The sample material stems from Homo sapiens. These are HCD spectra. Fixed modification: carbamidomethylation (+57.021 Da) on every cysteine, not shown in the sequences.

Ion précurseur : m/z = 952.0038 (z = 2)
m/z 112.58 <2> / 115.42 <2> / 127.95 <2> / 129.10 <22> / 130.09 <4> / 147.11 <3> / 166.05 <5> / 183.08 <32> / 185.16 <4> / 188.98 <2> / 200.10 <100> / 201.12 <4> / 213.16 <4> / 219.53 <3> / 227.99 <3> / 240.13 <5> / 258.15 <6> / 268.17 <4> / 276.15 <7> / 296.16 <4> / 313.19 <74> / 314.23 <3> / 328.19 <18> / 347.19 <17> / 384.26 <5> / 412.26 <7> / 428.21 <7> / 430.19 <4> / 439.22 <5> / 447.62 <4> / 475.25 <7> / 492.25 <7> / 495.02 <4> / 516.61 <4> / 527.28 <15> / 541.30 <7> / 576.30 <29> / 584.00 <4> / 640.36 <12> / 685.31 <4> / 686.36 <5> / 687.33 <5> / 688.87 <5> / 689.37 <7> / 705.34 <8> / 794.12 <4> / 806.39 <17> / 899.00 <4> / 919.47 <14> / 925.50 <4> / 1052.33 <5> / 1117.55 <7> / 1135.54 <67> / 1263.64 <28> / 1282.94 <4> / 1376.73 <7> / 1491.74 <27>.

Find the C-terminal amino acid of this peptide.
K, lysine.

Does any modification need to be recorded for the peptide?
Modifications to report: none.

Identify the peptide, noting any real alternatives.
AQLVDLKSELTETQAEK, probability 0.99

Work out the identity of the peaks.
129.10 = y1-18, 130.09 = y1-17, 147.11 = y1, 183.08 = b2-17, 185.16 = int(LV-28), 200.10 = b2, 213.16 = int(LV), 258.15 = y2-18, 276.15 = y2, 296.16 = b3-17, 313.19 = b3, 328.19 = int(LVD), 347.19 = y3, 384.26 = a4, 412.26 = b4, 430.19 = int(ETQA), 475.25 = y4, 527.28 = b5, 576.30 = y5, 687.33 = y6-18, 688.87 = y12^2, 689.37 = y12^2 13C, 705.34 = y6, 806.39 = y7, 919.47 = y8, 1117.55 = y10-18, 1135.54 = y10, 1263.64 = y11, 1376.73 = y12, 1491.74 = y13

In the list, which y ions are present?
y1, y2, y3, y4, y5, y6, y7, y8, y10, y11, y12 and y13.

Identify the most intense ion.
m/z: 200.10 | Ion: b2 | Description: the first 2 residues (AQ), charge 1+